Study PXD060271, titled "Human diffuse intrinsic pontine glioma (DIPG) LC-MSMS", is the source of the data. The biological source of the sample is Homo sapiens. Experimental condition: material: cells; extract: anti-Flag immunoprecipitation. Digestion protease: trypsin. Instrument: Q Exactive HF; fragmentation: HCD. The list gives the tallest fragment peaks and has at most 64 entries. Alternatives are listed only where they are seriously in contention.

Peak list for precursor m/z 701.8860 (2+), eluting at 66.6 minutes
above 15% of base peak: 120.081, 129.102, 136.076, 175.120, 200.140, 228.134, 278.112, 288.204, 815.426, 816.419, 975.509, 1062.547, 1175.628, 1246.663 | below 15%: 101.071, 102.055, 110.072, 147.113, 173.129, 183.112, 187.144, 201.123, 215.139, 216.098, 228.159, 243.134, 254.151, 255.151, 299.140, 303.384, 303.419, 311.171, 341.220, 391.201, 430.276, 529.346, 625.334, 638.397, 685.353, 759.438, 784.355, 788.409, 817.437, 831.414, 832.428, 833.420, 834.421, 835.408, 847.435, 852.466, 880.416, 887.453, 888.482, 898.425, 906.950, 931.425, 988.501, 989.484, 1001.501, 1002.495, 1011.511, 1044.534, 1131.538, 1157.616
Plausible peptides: {"(+57.02)-VALSSETEVALAR": "75%"}
Labelled peaks: Imm-E 102.055, a1 129.102, int. LS-CO 173.129, y1 175.120, int. LS-H2O 183.112, a2 200.140, int. LS 201.123, b2 228.134, b3 341.220, y4 430.276, y5 529.346, y7 759.438, y8 888.482, y9 975.509, b10 1044.534, y10 1062.547, b11 1157.616, y11 1175.628, y12 1246.663